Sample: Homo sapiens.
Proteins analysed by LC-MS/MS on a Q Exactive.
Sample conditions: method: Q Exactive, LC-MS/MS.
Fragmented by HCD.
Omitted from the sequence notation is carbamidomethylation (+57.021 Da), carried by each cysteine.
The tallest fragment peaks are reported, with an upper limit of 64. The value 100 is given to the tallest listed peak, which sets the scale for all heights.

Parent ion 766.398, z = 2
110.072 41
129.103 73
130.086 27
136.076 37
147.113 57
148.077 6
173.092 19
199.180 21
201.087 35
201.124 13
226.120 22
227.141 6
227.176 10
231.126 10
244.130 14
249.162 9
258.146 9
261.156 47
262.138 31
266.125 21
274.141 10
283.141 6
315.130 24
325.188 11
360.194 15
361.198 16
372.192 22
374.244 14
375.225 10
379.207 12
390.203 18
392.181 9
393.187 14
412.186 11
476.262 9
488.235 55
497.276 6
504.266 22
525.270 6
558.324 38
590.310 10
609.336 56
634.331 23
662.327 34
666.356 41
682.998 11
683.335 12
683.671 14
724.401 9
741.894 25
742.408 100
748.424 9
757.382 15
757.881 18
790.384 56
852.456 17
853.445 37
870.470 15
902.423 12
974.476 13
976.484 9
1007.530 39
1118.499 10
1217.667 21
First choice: AENPLHQPSPSLNK
ID confidence: very high
Mods: none | Chemical formula: C66H106N20O22 | Calculated monoisotopic mass: 1530.7791 Da | Protein match: Hydroxyacyl-coenzyme A dehydrogenase, mitochondrial (HADH, Q16836) | Organism: Homo sapiens | Precursor neutral mass: 1530.781 Da | Order taken from the database: A1-E2, P8-S9, P10-S11
Fragment assignments:
  147.113 y1
  261.156 y2
  374.244 y3
  558.324 y5
  742.408 y7
  870.470 y8
  1007.530 y9
  504.266 y9++
  1217.667 y11
  609.336 y11++
  666.356 y12++
  201.087 b2
  315.130 b3
  412.186 b4
  525.270 b5
  662.327 b6
  790.384 b7
  974.476 b9
  129.103 y1-H2O
  130.086 y1-NH3
  244.130 y2-NH3
  724.401 y7-H2O
  852.456 y8-H2O
  853.445 y8-NH3
  173.092 a2
  497.276 a5
  634.331 a6
  757.881 prec-NH3++
  201.124 int SL
  226.120 int QP
  266.125 int HQ
  325.188 int NPL
  379.207 int LHQ
  476.262 int PLHQ
  110.072 Imm-H